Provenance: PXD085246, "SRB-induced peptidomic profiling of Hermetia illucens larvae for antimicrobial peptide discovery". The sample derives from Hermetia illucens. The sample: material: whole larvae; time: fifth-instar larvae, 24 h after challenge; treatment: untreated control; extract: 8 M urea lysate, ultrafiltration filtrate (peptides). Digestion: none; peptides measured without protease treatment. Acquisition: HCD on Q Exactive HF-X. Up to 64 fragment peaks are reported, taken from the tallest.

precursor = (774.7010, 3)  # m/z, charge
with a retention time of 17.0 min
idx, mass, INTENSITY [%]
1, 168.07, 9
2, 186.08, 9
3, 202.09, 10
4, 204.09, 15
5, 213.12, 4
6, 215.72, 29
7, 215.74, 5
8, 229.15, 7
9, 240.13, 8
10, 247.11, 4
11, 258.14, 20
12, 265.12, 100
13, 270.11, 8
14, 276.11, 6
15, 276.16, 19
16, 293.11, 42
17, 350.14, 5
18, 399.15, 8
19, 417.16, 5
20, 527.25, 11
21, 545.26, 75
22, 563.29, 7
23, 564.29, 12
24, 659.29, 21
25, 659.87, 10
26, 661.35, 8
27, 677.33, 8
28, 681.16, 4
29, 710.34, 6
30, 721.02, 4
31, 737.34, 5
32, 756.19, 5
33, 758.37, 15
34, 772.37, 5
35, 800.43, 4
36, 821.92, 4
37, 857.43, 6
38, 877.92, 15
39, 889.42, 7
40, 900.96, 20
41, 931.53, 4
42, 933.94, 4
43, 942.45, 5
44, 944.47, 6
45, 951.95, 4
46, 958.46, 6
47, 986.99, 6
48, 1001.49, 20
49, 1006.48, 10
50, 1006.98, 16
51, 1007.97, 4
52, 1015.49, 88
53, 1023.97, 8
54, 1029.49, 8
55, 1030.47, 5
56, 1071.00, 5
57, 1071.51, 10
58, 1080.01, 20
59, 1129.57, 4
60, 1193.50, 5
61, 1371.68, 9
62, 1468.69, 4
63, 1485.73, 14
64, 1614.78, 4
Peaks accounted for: 276.16 y2; 545.26 y5; 659.29 y6; 758.37 y7; 857.43 y8; 944.47 y9; 1001.49 y10; 1129.57 y11; 772.37 y14^2+; 821.92 y15^2+; 900.96 y17^2+; 958.46 y18^2+; 986.99 y19^2+; 1015.49 y20^2+; 677.33 y20^3+; 1080.01 y21^2+; 293.11 b2; 350.14 b3; 1193.50 b11; 889.42 b17^2+; 1023.97 b20^2+; 258.14 y2-18; 527.25 y5-18; 1006.48 y20-18^2+; 1006.98 y20-17^2+; 1071.00 y21-18^2+; 1071.51 y21-17^2+; 265.12 a2; 270.11 int PGD; 399.15 int PGDE
Proposed sequence: YEGGDGTVREEKGSVVNPGDEK
Reliability: 0.99
Mods: none; Backbone bonds with an ion: 15 of 21; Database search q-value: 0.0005